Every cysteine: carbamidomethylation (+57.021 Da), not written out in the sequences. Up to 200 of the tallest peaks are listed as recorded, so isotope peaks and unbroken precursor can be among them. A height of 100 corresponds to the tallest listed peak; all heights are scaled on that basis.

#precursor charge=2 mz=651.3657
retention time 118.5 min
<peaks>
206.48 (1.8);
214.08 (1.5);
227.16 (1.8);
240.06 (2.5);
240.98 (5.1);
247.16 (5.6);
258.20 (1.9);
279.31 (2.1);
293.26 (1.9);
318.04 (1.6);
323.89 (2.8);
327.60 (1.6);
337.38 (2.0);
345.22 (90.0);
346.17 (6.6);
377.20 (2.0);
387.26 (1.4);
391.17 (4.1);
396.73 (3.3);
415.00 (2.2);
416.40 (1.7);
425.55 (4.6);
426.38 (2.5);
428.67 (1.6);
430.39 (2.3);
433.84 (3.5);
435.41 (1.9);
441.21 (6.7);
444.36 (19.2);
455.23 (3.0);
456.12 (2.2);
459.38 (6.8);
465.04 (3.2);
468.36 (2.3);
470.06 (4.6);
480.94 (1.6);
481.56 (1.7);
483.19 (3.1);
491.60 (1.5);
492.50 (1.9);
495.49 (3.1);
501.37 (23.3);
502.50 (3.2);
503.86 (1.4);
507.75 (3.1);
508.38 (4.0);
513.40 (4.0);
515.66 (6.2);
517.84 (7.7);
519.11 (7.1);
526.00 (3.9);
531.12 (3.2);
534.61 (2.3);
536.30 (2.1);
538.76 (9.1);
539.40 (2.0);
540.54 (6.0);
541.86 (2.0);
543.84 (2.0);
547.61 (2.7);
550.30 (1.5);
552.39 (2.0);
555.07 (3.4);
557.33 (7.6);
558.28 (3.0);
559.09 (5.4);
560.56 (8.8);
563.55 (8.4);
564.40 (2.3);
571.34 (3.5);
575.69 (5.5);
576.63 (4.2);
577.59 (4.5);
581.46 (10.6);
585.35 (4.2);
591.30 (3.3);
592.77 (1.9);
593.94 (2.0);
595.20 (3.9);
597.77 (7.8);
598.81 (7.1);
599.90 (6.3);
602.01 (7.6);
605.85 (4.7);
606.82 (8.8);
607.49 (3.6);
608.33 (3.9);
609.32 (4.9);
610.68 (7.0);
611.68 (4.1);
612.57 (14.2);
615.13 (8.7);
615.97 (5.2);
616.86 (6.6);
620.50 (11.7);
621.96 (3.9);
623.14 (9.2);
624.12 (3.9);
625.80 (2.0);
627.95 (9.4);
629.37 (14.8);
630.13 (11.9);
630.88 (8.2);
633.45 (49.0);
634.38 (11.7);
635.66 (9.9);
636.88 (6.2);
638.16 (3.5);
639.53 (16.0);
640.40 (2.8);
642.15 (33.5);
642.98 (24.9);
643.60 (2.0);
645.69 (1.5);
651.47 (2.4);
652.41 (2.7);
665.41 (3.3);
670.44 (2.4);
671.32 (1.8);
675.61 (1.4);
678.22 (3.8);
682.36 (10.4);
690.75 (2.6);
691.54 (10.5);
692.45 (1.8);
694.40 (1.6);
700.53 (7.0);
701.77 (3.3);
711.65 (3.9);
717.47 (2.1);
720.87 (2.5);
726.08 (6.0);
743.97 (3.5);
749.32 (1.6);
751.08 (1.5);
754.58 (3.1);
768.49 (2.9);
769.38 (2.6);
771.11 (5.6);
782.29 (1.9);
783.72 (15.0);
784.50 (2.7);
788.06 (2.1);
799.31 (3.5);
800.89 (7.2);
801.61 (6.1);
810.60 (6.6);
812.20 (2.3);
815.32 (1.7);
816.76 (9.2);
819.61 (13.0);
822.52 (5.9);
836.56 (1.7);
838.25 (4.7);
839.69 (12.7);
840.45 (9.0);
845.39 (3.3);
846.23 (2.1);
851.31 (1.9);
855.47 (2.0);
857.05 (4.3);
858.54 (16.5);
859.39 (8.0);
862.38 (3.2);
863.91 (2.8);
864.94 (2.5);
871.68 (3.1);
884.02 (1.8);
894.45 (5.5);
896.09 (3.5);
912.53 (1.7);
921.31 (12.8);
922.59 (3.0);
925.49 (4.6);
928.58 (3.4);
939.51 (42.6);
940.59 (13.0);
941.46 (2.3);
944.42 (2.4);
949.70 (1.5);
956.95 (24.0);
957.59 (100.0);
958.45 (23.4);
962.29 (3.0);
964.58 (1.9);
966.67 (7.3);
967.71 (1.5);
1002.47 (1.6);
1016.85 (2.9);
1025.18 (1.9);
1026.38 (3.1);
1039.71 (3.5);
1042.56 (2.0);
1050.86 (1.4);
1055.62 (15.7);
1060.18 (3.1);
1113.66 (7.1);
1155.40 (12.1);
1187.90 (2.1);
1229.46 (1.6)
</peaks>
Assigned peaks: nothing assigned
Shortlist: unidentified
Neutral mass: 1300.717 Da

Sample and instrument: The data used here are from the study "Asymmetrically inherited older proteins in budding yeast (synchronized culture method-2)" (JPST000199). In terms of species, the sample is from Saccharomyces cerevisiae. The sample: run type: fraction series; material: mother cells; time: one synchronized cell cycle from virgin G1 cells; fraction: 22. The proteins underwent trypsin digestion. Measured on LTQ Orbitrap. Low-resolution MS/MS; allow 0.5 m/z on fragment masses.